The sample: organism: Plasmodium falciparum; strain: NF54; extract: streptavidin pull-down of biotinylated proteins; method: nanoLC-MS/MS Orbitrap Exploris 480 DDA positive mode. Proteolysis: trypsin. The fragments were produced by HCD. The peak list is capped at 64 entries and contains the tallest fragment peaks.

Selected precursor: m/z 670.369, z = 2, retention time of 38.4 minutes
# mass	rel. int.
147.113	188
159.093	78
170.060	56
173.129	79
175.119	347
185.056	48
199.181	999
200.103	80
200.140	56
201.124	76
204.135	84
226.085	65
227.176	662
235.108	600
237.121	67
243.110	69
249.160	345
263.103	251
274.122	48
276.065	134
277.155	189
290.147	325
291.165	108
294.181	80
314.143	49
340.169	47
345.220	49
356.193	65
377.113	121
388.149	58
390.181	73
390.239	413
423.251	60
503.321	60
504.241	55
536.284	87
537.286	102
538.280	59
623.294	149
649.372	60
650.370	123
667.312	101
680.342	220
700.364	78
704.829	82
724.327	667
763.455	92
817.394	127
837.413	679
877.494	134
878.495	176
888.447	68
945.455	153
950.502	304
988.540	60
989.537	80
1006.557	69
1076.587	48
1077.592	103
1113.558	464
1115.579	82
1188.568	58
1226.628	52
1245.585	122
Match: ILYILGYVDDR
Certainty: 0.99
Molecular formula: C63H98N14O18; Theoretical neutral mass: 1338.7184 Da; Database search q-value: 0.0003; Stretches of unproven order: V8-D9
Labelled peaks: y1+ at 175.119, a2+ at 199.181, b2+ at 227.176, internal-LY-CO at 249.160, internal-LY at 277.155, y2+ at 290.147, y3-NH3+ at 388.149, b3+ at 390.239, b4+ at 503.321, y4+ at 504.241, y5+ at 667.312, y6+ at 724.327, y7+ at 837.413, y8+ at 950.502, y9+ at 1113.558